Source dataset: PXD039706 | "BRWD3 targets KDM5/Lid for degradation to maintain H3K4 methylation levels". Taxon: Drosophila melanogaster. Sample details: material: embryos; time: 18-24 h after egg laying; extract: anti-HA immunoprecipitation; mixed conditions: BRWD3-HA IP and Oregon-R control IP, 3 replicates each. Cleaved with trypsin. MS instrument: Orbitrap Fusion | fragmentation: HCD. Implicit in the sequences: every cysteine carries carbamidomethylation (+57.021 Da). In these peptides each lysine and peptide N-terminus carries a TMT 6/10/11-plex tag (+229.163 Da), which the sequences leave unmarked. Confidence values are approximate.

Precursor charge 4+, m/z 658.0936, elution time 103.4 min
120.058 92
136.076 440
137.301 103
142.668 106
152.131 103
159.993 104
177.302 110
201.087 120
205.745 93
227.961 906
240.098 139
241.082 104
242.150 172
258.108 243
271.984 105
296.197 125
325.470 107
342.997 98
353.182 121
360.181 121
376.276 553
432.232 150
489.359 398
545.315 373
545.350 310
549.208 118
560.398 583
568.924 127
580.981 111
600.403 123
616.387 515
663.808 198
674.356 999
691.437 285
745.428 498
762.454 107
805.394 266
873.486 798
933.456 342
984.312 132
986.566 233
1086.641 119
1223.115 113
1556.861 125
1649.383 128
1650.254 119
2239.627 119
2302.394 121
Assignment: SDLEMQYETLQEELMALK
Estimated probability: 99%
Close rivals: none
Chemical formula: C109[13C]8H191N23[15N]2O38S2 | Calculated monoisotopic mass: 2628.3432 Da | Share of listed intensity explained: 38% | Bond coverage: 9 of 17 | From protein: Keratin, type I cytoskeletal 9 (KRT9, P35527) | Organism: Homo sapiens | Measured neutral mass: 2628.345 Da | Stretches of unproven order: S1-D2, Y7-L14
Peaks accounted for:
m/z 136.076: immonium Y
m/z 376.276: y1
m/z 432.232: b2
m/z 489.359: y2
m/z 545.315: b3
m/z 560.398: y3
m/z 674.356: b4
m/z 691.437: y4
m/z 805.394: b5
m/z 933.456: b6